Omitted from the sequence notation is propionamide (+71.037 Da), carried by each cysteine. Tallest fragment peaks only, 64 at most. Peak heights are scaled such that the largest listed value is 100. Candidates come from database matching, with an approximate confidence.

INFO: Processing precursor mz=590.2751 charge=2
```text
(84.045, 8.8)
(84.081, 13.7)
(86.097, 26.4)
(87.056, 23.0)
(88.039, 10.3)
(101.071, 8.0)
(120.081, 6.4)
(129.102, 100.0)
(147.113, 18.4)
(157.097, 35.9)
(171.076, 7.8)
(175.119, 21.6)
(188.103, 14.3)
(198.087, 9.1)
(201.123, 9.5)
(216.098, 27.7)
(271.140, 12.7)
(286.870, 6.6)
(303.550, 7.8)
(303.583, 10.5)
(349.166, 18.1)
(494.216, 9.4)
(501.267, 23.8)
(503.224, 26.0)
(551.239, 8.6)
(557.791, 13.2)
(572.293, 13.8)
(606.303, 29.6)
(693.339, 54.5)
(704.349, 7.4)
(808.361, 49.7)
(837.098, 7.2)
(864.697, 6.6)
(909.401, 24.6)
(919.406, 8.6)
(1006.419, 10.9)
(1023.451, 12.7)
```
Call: GVNTDSGSICR
Confidence in the match: 0.99
Mods: only the fixed ones
Molecular formula: C45H78N16O19S
Monoisotopic mass: 1178.5350 Da
Backbone bonds with an ion: 7 of 10
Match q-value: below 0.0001
Organism: Bos taurus
Precursor neutral mass: 1178.536 Da
Order not fixed by the main ion series: G1-V2, G7-I9
Matched peaks: 175.119 (y1), 349.166 (y2), 606.303 (y5), 693.339 (y6), 808.361 (y7), 909.401 (y8), 1023.451 (y9), 157.097 (b2), 271.140 (b3), 1006.419 (y9-NH3), 503.224 (y9-H2O++), 129.102 (a2), 188.103 (NT-CO internal), 198.087 (NT-H2O internal), 201.123 (SI internal), 216.098 (NT internal), 86.097 (L/I immonium), 87.056 (N immonium), 88.039 (D immonium)

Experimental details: The sample comes from Bos taurus. Sample conditions: strain: German Holstein; material: kidney cortex and medulla; medium: total mixed ration, 15% crude protein. The protease here was trypsin. Spectra were acquired on Q Exactive HF.